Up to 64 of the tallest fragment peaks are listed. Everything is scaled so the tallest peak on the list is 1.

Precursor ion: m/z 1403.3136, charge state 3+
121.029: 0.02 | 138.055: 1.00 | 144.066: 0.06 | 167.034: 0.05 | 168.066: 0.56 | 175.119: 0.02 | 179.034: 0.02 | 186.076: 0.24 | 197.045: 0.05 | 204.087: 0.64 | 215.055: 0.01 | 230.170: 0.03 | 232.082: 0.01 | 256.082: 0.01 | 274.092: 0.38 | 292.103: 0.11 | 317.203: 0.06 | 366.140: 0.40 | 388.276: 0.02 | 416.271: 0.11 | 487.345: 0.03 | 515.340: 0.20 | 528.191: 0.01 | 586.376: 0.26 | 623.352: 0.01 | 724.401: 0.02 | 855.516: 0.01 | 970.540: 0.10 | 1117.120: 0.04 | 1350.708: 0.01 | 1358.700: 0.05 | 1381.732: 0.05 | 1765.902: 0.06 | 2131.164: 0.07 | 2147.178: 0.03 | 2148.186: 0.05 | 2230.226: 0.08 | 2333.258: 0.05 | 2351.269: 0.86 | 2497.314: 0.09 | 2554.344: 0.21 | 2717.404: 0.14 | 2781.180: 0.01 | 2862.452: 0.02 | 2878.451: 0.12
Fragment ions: 175.12 (y1), 623.35 (y5), 724.40 (y6), 317.20 (b1), 416.27 (b2), 515.34 (b3), 586.38 (b4), 855.52 (b7), 970.54 (b8), 388.28 (a2), 487.35 (a3), 138.06 (ox HexNAc fragment), 144.07 (ox HexNAc fragment), 168.07 (ox HexNAc-2H2O), 186.08 (ox HexNAc-H2O), 204.09 (ox HexNAc), 274.09 (ox NeuAc-H2O), 292.10 (ox NeuAc), 366.14 (ox HexHexNAc), 528.19 (ox Hex2HexNAc), 1350.71 (Y2+Fuc^2), 1358.70 (Y3^2), 2148.19 (Y0), 2351.27 (Y1), 2497.31 (Y1+Fuc), 2554.34 (Y2), 2878.45 (Y4), 230.17 (cleaved tag)
Putative peptide: [TMT6plex]-SVVAPATDGGLN[Glycan:HexNAc4Hex5Fuc1NeuAc1]LTSTFLR
Probability: 90%
Mass error: +1.2 ppm | Backbone bonds with an ion: 9 of 18 | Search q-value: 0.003 | Protein: Prostaglandin-H2 D-isomerase (PTGDS, P41222) | Precursor neutral mass: 4206.919 Da | Order not shown by the fragments: P5-T7, G9-L13, S15-L18

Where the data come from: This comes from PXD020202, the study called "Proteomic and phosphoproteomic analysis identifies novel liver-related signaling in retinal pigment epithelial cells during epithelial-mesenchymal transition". Organism of origin: Homo sapiens. Conditions of this sample: strain: hiPSC-derived retinal pigment epithelium (from IMR-90 fibroblast iPSCs); material: cells. Proteins were digested with trypsin. Spectra were acquired on Q Exactive. Fragments with a clear isotope pattern were recalculated as singly charged ions.